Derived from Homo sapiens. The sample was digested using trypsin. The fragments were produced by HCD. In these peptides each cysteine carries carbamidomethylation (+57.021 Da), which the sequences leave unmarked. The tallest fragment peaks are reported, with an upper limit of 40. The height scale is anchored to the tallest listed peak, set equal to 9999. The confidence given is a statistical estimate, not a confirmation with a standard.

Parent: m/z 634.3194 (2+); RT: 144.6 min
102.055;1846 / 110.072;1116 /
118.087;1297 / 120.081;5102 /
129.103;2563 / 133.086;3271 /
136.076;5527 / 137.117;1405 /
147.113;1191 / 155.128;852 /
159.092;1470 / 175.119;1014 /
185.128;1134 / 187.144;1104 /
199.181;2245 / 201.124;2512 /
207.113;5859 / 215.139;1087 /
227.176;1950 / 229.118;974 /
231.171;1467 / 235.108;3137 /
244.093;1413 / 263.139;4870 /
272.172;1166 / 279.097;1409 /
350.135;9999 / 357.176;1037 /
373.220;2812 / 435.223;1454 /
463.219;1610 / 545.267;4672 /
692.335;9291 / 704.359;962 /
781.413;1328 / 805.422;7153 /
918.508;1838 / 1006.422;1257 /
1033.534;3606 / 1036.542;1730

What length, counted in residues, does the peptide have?
A total of 11 residues.

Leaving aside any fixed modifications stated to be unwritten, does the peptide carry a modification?
None.

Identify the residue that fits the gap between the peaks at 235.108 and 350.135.
Gap: 115.027 | Match: aspartate (D) | Residue mass: 115.027

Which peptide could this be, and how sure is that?
AYDILFGDTPR (99%)

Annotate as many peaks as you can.
120.081: immonium F
136.076: immonium Y
175.119: y1
199.181: IL-CO internal
201.124: DI-CO internal
207.113: a2
227.176: IL internal
229.118: DI internal
235.108: b2
272.172: y2
279.097: YD internal
350.135: b3
373.220: y3
435.223: a4
463.219: b4
545.267: y5
692.335: y6
805.422: y7
918.508: y8
1033.534: y9

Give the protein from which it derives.
SH3 domain-containing YSC84-like protein 1 (SH3YL1, Q96HL8), residues 186 to 196.

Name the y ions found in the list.
y1, y2, y3, y5, y6, y7, y8 and y9.

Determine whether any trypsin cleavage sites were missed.
None.

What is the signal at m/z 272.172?
For m/z 272.172, the assignment is y2: the last 2 residues (PR), charge 1+.